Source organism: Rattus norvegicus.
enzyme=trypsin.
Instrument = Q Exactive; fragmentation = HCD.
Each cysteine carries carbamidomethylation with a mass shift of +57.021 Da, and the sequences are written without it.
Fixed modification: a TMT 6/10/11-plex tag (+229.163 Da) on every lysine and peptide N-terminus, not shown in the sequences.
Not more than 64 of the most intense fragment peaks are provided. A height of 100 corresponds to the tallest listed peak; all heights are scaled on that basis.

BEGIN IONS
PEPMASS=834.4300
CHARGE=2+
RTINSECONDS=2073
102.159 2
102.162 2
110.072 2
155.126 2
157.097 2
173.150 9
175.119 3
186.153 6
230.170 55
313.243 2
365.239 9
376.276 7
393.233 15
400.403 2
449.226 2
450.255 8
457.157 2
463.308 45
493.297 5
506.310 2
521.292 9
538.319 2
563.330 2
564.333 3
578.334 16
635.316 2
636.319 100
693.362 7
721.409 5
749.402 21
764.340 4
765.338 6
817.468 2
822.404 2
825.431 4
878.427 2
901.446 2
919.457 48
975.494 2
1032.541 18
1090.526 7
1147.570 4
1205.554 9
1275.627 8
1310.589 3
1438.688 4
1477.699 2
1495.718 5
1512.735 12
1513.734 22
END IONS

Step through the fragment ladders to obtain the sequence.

For the precursor at m/z 834.4300 in charge state 2+, the neutral mass is 1666.845 Da.

y series | from C-terminus | start H2O + H+ (19.018):
y1 376.276: +357.258 = K(+229.16)
y2 463.308: +87.032 = S
y3 578.334: +115.026 = D
y4 693.362: +115.028 = D
y5 822.404: +129.042 = E
y6 919.457: +97.053 = P
y7 1032.541: +113.084 = L/I
y8 1147.570: +115.029 = D
y ion 1275.627: +128.057 = possibly Q, or A + G
From the last y ion up to MH+: 392.23 = Y with the terminal +229.16

We read the b series from the N-terminus, starting from a proton (1.007):
b1 393.233: +392.226 = Y with the terminal +229.16
b2 450.255: +57.022 = G
b3 521.292: +71.037 = A
b4 636.319: +115.027 = D
b5 749.402: +113.083 = L/I
b7 975.494: +226.092 = possibly E + P
b8 1090.526: +115.032 = D
b9 1205.554: +115.028 = D
From the last b ion to the whole peptide (MH+ - H2O): 444.29 = possibly K(+229.16) + S

Sequence matched: YGADIPEDDSK (theoretical mass 1666.846 Da). The masses do not tell L from I, so that choice is not read from the ladders.

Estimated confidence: 0.99
Peak identities: b4 (636.32); whole tag (230.17); y6 (919.46); y2 (463.31); b5 (749.40); y7 (1032.54); y3 (578.33); b1 (393.23); a1 (365.24); b9 (1205.55); b3 (521.29); b2 (450.26); y10 (1275.63); y4 (693.36); y1 (376.28); b8 (1090.53); a5 (721.41); a3 (493.30); p-18^2+ (825.43); y8 (1147.57); y5 (822.40); y6-18 (901.45); b7 (975.49); internal PEDD (457.16)